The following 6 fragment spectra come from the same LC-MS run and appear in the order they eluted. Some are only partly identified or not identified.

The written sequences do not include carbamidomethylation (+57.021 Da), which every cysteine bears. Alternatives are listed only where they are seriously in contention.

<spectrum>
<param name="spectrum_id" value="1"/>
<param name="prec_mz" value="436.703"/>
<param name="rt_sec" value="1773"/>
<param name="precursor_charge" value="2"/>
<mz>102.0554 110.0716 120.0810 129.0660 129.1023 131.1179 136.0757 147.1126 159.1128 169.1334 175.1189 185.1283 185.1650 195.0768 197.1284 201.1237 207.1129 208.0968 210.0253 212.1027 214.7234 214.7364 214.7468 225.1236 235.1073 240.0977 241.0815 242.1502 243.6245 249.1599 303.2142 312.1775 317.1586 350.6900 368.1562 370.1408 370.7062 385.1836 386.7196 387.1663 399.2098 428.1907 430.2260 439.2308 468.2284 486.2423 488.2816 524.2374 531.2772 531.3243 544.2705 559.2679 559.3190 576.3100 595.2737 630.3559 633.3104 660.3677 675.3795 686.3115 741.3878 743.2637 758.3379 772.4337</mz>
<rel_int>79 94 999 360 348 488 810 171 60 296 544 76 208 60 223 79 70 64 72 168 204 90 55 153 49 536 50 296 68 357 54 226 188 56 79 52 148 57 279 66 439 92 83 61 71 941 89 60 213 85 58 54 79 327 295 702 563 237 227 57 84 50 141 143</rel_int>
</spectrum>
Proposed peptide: [Gln->pyro-Glu]-QQFSSHR
Match probability: 99%
Lower-ranked matches: none
Modifications: cyclisation to pyroglutamate on the N-terminus | Molecular formula: C37H53N13O12 | Intensity explained: 37% | Backbone bonds with an ion: 5 of 6 | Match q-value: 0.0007
Assigned peaks:
| m/z | ion |
|---|---|
| 110.07 | immonium H |
| 120.08 | immonium F |
| 175.12 | y1 |
| 212.10 | a2 |
| 240.10 | b2 |
| 243.62 | y4++ |
| 312.18 | y2 |
| 317.16 | y5++ |
| 370.14 | b3-NH3 |
| 387.17 | b3 |
| 399.21 | y3 |
| 428.19 | parent-NH3++ |
| 468.23 | y4-H2O |
| 486.24 | y4 |
| 633.31 | y5 |

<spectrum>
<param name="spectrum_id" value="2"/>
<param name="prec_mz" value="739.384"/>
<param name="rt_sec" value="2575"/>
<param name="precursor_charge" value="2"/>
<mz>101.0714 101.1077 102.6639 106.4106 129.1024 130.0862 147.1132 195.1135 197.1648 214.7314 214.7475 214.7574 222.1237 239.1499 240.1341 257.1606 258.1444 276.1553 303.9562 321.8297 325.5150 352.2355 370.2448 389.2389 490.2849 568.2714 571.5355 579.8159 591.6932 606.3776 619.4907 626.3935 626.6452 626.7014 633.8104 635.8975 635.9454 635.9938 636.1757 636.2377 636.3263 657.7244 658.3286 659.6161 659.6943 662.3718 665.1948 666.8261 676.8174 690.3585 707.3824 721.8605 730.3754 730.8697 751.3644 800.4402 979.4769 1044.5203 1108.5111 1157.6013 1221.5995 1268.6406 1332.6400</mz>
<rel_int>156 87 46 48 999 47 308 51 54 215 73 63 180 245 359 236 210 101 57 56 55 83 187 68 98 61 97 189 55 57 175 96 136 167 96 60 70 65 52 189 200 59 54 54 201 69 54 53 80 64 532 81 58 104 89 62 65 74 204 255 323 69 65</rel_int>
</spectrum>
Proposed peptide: KQIEDLNM[Oxidation]TLEK
Match probability: 99%
Lower-ranked matches: none
Modifications: oxidation on M8 | Molecular formula: C62H108N16O23S | Intensity explained: 59% | Backbone bonds with an ion: 8 of 11 | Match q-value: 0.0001
Assigned peaks:
| m/z | ion |
|---|---|
| 101.07 | immonium Q |
| 101.11 | a1 |
| 129.10 | y1-H2O |
| 130.09 | y1-NH3 |
| 147.11 | y1 |
| 239.15 | b2-H2O |
| 240.13 | b2-NH3 |
| 257.16 | b2 |
| 258.14 | y2-H2O |
| 276.16 | y2 |
| 352.24 | b3-H2O |
| 370.24 | b3 |
| 389.24 | y3 |
| 490.28 | y4 |
| 666.83 | y11-NH3++ |
| 707.38 | parent-CH4SO++ |
| 730.38 | parent-H2O++ |
| 730.87 | parent-NH3++ |
| 751.36 | y6 |
| 979.48 | y8 |
| 1044.52 | y9-CH4SO |
| 1108.51 | y9 |
| 1157.60 | y10-CH4SO |
| 1221.60 | y10 |
| 1332.64 | y11-NH3 |

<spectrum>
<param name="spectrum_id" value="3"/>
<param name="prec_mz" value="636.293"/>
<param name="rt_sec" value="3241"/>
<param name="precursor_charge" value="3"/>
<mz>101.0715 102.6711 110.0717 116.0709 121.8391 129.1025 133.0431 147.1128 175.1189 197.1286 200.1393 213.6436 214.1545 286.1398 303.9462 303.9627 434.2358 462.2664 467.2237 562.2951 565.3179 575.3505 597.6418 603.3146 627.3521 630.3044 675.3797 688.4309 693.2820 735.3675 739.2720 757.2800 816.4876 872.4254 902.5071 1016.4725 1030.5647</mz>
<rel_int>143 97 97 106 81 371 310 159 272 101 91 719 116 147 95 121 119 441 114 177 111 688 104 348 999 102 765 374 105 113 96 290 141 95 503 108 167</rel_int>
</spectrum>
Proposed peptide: EHM[Oxidation]DEVCSSQLLTSVR
Match probability: 90%
Lower-ranked matches: none
Modifications: oxidation on M3 | Molecular formula: C76H127N23O30S2 | Intensity explained: 33% | Backbone bonds with an ion: 6 of 15 | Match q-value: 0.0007
Assigned peaks:
| m/z | ion |
|---|---|
| 101.07 | immonium Q |
| 110.07 | immonium H |
| 133.04 | immonium C(cam) |
| 175.12 | y1 |
| 462.27 | y4 |
| 575.35 | y5 |
| 688.43 | y6 |
| 693.28 | b6-CH4SO |
| 739.27 | b6-H2O |
| 757.28 | b6 |
| 816.49 | y7 |

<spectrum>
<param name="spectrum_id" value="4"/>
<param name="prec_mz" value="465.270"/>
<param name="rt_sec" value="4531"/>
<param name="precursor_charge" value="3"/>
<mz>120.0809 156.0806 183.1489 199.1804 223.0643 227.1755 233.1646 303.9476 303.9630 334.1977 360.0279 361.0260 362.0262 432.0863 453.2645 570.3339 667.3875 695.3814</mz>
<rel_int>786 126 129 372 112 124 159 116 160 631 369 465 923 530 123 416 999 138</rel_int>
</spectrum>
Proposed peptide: ILCIGAVPGLQPR
Match probability: 90%
Lower-ranked matches: none
Modifications: only the fixed ones | Molecular formula: C62H108N18O16S | Intensity explained: 38% | Backbone bonds with an ion: 3 of 12 | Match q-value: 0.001
Assigned peaks:
| m/z | ion |
|---|---|
| 199.18 | a2 |
| 227.18 | b2 |
| 334.20 | y6++ |
| 570.33 | y5 |
| 667.39 | y6 |

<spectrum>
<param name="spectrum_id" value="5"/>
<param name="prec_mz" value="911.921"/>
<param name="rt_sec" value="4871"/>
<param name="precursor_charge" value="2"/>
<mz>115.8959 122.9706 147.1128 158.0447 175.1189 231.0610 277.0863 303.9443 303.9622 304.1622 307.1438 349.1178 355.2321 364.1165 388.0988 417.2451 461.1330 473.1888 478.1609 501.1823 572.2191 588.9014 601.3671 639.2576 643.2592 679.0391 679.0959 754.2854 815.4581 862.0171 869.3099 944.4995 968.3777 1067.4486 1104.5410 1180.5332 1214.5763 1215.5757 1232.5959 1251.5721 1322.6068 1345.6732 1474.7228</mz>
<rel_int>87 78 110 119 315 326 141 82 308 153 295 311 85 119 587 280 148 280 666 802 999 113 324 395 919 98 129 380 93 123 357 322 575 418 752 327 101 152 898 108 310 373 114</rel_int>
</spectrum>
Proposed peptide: NSM[Oxidation]EIQCEVDALLER
Match probability: 99%
Lower-ranked matches: none
Modifications: oxidation on M3 | Molecular formula: C73H123N21O29S2 | Intensity explained: 37% | Backbone bonds with an ion: 10 of 14 | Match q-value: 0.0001
Assigned peaks:
| m/z | ion |
|---|---|
| 175.12 | y1 |
| 304.16 | y2 |
| 349.12 | b3 |
| 364.12 | internal SM[Oxidation]E |
| 417.25 | y3 |
| 461.13 | b4-NH3 |
| 478.16 | b4 |
| 601.37 | y5 |
| 815.46 | y7 |
| 944.50 | y8 |
| 1104.54 | y9 |
| 1214.58 | y10-H2O |
| 1215.58 | y10-NH3 |
| 1232.60 | y10 |
| 1345.67 | y11 |
| 1474.72 | y12 |

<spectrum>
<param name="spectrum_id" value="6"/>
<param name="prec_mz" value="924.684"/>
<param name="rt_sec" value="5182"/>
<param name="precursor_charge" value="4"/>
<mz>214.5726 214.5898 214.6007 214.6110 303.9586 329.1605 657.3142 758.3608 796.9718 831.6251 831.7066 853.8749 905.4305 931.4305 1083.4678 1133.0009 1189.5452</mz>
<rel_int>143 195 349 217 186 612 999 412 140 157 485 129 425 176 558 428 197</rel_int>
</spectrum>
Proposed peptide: MSFASNLNHYGM[Oxidation]THVASVSDVLLDNAFTPPCQR
Match probability: 30%
Lower-ranked matches: M[Oxidation]SFASNLNHYGMTHVASVSDVLLDNAFTPPCQR (confidence 30%)
Positional isomers that this scan does not fully resolve.
Assigned peaks for the first candidate:
| m/z | ion |
|---|---|
| 329.16 | y5++ |
| 657.31 | y5 |
| 758.36 | y6 |
| 853.87 | b15++ |
| 905.43 | y7 |
| 1083.47 | b20++ |
| 1133.00 | b21++ |
| 1189.55 | b22++ |

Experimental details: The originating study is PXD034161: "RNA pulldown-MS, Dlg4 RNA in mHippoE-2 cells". The sample under study is from Mus musculus. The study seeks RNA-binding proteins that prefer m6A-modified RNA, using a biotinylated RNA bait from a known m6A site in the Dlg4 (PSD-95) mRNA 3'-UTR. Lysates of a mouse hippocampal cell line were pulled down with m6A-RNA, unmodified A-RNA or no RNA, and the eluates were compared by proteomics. Sample details: strain: mHippoE-2; material: hippocampal cell line lysate; extract: RNA pulldown, streptavidin-agarose, biotin elution. Digestion was done with trypsin. Instrument: Q Exactive HF.